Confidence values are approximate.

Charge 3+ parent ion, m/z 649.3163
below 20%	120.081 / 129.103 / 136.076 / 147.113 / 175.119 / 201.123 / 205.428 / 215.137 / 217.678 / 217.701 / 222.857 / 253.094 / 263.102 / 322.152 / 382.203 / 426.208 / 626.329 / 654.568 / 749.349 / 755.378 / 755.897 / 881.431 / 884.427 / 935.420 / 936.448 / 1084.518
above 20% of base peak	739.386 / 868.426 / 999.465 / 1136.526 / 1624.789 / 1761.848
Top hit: SPHDILFHMEAEHNIR
Chance of being right: 99%
Modifications: none
Monoisotopic mass: 1944.9265 Da
Error: +0.3 ppm
Explained intensity: 65%
Backbone bonds with an ion: 8 of 15
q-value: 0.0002
Fragment matches:
- 1761.85: y14+
- 999.47: y8+
- 868.43: y7+
- 739.39: y6+
- 1624.79: y13+
- 1136.53: y9+
- 253.09: int HD
- 120.08: imm F
- 755.38: y12++
- 175.12: y1+
- 881.43: y14++
- 322.15: b3+
- 426.21: y7-NH3++

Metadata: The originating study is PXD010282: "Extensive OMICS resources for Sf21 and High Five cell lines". The study covers Spodoptera frugiperda and Trichoplusia ni. Recorded for this sample: strain: High Five; material: cells; extract: tryptic peptides, high pH reversed-phase prefractionated; method: MaxQuant Andromeda peak list, HCD FTMS. Enzymatic digestion was performed using trypsin. Note that fragments of known charge are reported as if singly charged.